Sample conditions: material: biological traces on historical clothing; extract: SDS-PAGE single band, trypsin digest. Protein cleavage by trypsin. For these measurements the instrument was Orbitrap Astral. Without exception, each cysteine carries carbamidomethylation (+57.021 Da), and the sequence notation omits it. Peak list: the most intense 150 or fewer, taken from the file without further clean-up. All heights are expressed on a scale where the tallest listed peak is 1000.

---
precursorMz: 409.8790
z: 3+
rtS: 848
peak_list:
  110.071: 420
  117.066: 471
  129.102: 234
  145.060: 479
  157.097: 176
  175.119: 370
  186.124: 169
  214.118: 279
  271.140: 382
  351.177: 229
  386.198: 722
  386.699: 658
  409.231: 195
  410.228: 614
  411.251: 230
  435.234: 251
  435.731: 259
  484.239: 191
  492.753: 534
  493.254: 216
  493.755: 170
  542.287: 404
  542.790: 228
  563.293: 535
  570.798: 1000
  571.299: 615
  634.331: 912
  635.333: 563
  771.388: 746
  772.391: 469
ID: SGVNVHAGAPYR
Probability: 0.99
Elemental formula: C53H82N18O16; Matched intensity: 92%; Bonds covered: 9 of 11; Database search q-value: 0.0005; Observed mass: 1226.615 Da; Stretches of unproven order: G8-A9, P10-Y11
Peak identities: 110.071 Imm-H | 117.066 a2 | 129.102 int GV-CO | 145.060 b2 | 157.097 int GV | 175.119 y1 | 186.124 int VN-CO | 214.118 int VN | 271.140 int GVN | 351.177 int NVH | 386.198 y7^2+ | 386.699 y7^2+ isotope | 435.234 y3 | 435.731 y8^2+ | 484.239 y9-NH3^2+ | 492.753 y9^2+ | 493.254 y9^2+ isotope | 493.755 y9^2+ 2nd isotope | 542.287 y10^2+ | 542.790 y10^2+ isotope | 563.293 y5 | 570.798 y11^2+ | 571.299 y11^2+ isotope | 634.331 y6 | 635.333 y6 isotope | 771.388 y7 | 772.391 y7 isotope